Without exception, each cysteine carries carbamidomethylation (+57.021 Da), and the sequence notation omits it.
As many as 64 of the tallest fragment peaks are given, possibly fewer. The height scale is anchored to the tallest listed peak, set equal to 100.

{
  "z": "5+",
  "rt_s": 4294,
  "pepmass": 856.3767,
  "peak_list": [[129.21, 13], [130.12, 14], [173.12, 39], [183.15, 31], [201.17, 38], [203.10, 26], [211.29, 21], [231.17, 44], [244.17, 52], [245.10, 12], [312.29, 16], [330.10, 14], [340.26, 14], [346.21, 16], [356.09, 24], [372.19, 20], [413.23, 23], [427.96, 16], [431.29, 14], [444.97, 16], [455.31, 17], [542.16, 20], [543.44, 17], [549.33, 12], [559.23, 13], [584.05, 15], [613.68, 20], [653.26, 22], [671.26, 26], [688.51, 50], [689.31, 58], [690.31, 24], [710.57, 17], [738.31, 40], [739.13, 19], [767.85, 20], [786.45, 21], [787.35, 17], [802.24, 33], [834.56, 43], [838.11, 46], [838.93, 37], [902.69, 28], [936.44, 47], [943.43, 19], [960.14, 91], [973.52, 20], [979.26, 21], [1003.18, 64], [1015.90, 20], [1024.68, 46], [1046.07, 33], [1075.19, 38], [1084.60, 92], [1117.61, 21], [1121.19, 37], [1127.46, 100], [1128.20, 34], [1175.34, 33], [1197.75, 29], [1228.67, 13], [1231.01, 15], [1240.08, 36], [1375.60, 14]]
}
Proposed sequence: TETVEEPIEDEAEAEKEEATEDEAEVEEEEEDKDKPK, 98%
Modifications: none; Formula: C175H273N41O83; Theoretical neutral mass: 4276.8402 Da; Precursor error: +1.6 ppm; Matched intensity: 53%; Cleavages seen: 19 of 36; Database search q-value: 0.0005; Residues whose order the peaks leave open: T1-E2, T3-V4, E9-D10, A14-E17, E18-A19, A24-V26, E29-D34, P36-K37
Ion assignments:
ion	m/z
y2	244.17
y3	372.19
y9	1117.61
y11	1375.60
y11^2	688.51
y14^2	838.11
y15^2	902.69
y16^2	960.14
y17^2	1024.68
y18^2	1075.19
y20^2	1175.34
y24^3	936.44
y25^3	979.26
y26^3	1003.18
y27^3	1046.07
y29^3	1127.46
b2	231.17
b4	431.29
b6	689.31
b7	786.45
y1-H2O	129.21
y1-NH3	130.12
y10-H2O	1228.67
b4-H2O	413.23
b5-H2O	542.16
b6-H2O	671.26
a2	203.10
b6 M+1	690.31

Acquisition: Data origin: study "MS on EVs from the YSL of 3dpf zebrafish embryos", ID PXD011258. Material from Danio rerio was analysed. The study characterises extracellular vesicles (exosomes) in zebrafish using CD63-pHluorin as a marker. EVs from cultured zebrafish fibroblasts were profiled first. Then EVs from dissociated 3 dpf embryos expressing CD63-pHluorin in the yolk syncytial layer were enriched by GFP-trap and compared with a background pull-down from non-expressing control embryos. The sample: material: extracellular vesicles. Proteolytic enzyme: trypsin. Which instrument and fragmentation? LTQ Orbitrap and HCD. Fragment masses are of low resolution, good to about 0.5 m/z.